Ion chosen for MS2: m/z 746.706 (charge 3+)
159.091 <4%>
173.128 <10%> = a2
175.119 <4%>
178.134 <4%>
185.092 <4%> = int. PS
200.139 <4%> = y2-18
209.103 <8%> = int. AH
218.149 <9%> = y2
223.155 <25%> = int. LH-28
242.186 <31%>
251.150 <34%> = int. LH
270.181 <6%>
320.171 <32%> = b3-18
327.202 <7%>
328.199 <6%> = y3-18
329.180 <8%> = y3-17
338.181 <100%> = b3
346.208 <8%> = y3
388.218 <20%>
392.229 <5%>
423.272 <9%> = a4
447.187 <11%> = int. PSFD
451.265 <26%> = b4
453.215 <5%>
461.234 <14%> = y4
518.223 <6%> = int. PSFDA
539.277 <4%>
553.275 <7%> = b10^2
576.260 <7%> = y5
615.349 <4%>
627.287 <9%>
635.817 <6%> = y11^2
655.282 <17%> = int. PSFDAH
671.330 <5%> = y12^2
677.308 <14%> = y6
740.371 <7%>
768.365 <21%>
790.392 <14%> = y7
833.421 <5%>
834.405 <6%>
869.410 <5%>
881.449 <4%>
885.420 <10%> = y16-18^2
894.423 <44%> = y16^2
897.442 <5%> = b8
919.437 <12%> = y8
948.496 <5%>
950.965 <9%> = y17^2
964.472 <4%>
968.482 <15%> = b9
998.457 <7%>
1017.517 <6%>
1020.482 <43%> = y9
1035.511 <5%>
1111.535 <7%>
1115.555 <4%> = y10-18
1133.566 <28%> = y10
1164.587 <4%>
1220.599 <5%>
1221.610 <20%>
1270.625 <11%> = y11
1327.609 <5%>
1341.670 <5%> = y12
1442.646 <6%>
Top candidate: SLHLPSFDAHLTELTDDQAK
How sure: 99%
Molecular formula: C98H152N26O34 | Calculated monoisotopic mass: 2237.0964 Da | Share of listed intensity explained: 72% | Cleavages seen: 13 of 19 | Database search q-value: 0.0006 | Source protein: S-adenosylhomocysteine hydrolase-like protein 1 (Ahcyl1, Q80SW1) | Location: 494-513 | Species: Mus musculus | Specificity: one end was not made by the enzyme | Residues the ladder does not order: S1-H3, P5-D8, A19-K20

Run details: The biological material was derived from Mus musculus. Sample details: genotype: wild type. The digest was prepared with trypsin. Fragmentation was carried out by HCD, with Q Exactive Plus as the instrument.